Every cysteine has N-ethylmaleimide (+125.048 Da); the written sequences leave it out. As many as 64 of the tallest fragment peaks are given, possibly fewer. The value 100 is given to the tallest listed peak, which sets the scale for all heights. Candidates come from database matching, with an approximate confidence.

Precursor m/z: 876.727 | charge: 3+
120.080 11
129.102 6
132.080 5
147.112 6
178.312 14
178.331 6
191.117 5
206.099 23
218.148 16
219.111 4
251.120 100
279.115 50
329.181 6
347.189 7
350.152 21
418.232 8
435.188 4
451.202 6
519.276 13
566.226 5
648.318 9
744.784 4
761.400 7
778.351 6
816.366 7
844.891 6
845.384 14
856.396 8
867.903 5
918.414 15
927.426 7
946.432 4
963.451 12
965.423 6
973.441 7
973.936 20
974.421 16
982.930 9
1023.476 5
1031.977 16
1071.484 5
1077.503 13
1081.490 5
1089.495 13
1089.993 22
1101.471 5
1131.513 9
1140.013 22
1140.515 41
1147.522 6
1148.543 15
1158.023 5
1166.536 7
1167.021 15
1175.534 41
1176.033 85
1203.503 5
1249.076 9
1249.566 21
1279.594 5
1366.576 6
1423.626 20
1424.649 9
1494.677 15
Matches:
- MFATDVQFGHAGSMANSDLETAEAK | 0.99
Formula: C111H170N30O40S2
Bonds covered: 21 of 24
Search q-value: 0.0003
Peak annotations: {"120.080": "Imm-F", "129.102": "y1-H2O", "147.112": "y1", "191.117": "internal FA-CO", "218.148": "y2", "219.111": "internal FA", "251.120": "a2", "279.115": "b2", "329.181": "y3-H2O", "347.189": "y3", "350.152": "b3", "418.232": "y4", "435.188": "internal FATD", "451.202": "b4", "519.276": "y5", "566.226": "b5", "648.318": "y6", "761.400": "y7", "816.366": "y16++", "844.891": "y17++", "918.414": "y18++", "946.432": "y9-NH3", "963.451": "y9", "973.441": "y19-H2O++", "973.936": "y19-NH3++", "1023.476": "y20-NH3++", "1031.977": "y20++", "1077.503": "y10", "1089.495": "y21++", "1089.993": "y21++ isotope", "1131.513": "y11-NH3", "1140.013": "y22++", "1140.515": "y22++ isotope", "1148.543": "y11", "1166.536": "y23-H2O++", "1167.021": "y23-NH3++", "1175.534": "y23++", "1176.033": "y23++ isotope", "1249.076": "y24++", "1249.566": "y24++ isotope", "1279.594": "y12", "1423.626": "y14", "1494.677": "y15"}

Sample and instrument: Species in the dataset: Yarrowia lipolytica and Rhodotorula toruloides. Conditions of this sample: strain: IFO0880; material: cells; method: label-free data-dependent acquisition, Orbitrap Fusion Lumos. The sample was digested using trypsin. The spectra were recorded with HCD fragmentation.